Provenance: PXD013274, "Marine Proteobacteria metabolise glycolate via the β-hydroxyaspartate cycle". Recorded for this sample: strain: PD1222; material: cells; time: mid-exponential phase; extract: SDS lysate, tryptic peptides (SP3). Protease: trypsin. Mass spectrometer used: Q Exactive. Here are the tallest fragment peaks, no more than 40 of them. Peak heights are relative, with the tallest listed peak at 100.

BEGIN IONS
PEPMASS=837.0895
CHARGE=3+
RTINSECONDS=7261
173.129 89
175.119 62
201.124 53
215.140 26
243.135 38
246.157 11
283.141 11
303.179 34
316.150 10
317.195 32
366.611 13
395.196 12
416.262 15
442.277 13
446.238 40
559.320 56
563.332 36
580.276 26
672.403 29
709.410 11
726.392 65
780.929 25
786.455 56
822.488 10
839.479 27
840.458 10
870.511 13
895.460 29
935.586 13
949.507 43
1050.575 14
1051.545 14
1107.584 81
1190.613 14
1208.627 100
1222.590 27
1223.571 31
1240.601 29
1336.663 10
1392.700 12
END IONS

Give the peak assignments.
y1+ +R: 175.12
y2+ +A: 246.16
y3+ +A: 317.20
y4+ +E: 446.24
y5+ +L: 559.32
y6+ +L: 672.40
y7+ +N: 786.46
y8+ +Y: 949.51
y9+ +T: 1050.58
y10+ +G: 1107.58
y11+ +T: 1208.63
b2+ +SI: 201.12
b3+ +D: 316.15
y11-H2O+: 1190.61
b7-H2O+: 580.28
a2+: 173.13
internal IE-CO: 215.14
internal IE: 243.14
internal GPGA: 283.14

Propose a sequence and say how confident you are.
SIDGPGAFIETNVTGTYNLLEAAR
Assignment confidence: 0.99